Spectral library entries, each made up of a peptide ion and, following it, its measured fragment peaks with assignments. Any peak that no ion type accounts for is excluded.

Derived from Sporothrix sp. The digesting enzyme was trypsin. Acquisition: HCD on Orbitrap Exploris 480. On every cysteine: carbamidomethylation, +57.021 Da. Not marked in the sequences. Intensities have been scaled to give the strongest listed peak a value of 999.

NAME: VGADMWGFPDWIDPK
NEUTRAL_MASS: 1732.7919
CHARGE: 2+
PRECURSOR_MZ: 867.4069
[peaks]
120.081/234 (imm F) | 129.102/177 (a2) | 157.097/256 (b2) | 159.092/302 (imm W) | 244.165/999 (y2) | 343.158/278 (b4) | 359.194/164 (y3) | 658.357/182 (y5) | 870.436/546 (y7) | 1074.528/530 (y9) |
1260.605/227 (y10)
END
Confidence: 99%

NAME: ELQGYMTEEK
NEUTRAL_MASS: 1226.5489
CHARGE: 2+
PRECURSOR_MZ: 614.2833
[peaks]
129.102/998 (y1-H2O) | 130.087/255 (y1-NH3) | 136.076/774 (imm Y) | 147.113/456 (y1) | 215.139/999 (a2) | 225.123/313 (b2-H2O) | 242.151/174 (int. LQ) | 258.147/250 (y2-H2O) | 276.156/261 (y2) | 353.181/281 (b3-H2O) |
387.191/192 (y3-H2O) | 410.207/215 (b4-H2O) | 484.214/246 (y8-H2O++) | 506.246/508 (y4) | 637.287/422 (y5) | 800.346/177 (y6) | 857.370/841 (y7) | 968.397/369 (y8-NH3)
END
Confidence: 99%

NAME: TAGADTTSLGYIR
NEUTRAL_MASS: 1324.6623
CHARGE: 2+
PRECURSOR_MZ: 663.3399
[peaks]
129.066/183 (int. AG) | 136.076/403 (imm Y) | 145.097/999 (a2) | 155.081/248 (b2-H2O) | 171.114/143 (int. LG) | 173.092/617 (b2) | 175.119/761 (y1) | 201.125/157 (int. SL) | 230.114/463 (b3) | 244.095/172 (int. GAD) |
508.290/289 (y4) | 708.406/393 (y6) | 809.461/364 (y7) | 910.496/419 (y8) | 1025.524/535 (y9) | 1096.555/190 (y10) | 1153.585/699 (y11)
END
Confidence: 99%

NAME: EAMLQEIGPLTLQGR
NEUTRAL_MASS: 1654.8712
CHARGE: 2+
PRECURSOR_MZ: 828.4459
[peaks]
155.082/173 (int. GP) | 173.093/115 (a2) | 175.119/333 (y1) | 183.077/117 (b2-H2O) | 183.150/201 (int. PL-CO) | 201.087/384 (b2) | 211.145/155 (int. PL) | 215.139/219 (int. LT) | 230.113/181 (int. QE-CO) | 232.141/110 (y2) |
242.149/194 (int. LQ) | 258.109/173 (int. QE) | 314.118/122 (b3-H2O) | 332.126/280 (b3) | 360.200/116 (y3) | 371.194/126 (int. LQE) | 784.472/531 (y7) | 841.489/999 (y8) | 954.574/503 (y9) | 1083.621/423 (y10) |
1211.681/407 (y11)
END
Confidence: 99%

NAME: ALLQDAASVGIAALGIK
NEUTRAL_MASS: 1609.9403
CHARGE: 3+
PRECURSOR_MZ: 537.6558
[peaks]
129.102/318 (y1-H2O) | 130.086/155 (y1-NH3) | 147.113/321 (y1) | 157.134/508 (a2) | 159.113/161 (y3++) | 185.129/388 (b2) | 242.150/298 (int. GIA) | 313.188/285 (int. GIAA) | 317.218/271 (y3) | 426.272/126 (b4) |
430.300/250 (y4) | 501.340/328 (y5) | 572.376/918 (y6) | 685.465/177 (y7) | 742.484/999 (y8) | 752.397/134 (b8-H2O) | 841.553/132 (y9)
END
Confidence: 99%

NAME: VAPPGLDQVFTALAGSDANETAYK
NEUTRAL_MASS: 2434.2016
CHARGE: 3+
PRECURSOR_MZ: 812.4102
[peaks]
120.081/854 (imm F) | 129.103/253 (y1-H2O) | 136.076/322 (imm Y) | 143.118/170 (a2) | 147.113/270 (y1) | 157.133/205 (int. AL-CO) | 171.113/245 (b2) | 185.128/241 (int. AL) | 228.135/199 (int. QV) | 310.176/162 (y2) |
357.177/458 (int. LDQ) | 482.262/212 (y4) | 608.305/195 (int. PPGLDQ) | 725.345/194 (y6) | 796.386/250 (y7) | 877.484/218 (b9) | 911.417/261 (y8) | 998.436/248 (y9) | 1055.463/999 (y10) | 1126.504/584 (y11) |
1196.618/190 (b12)
END
Confidence: 99%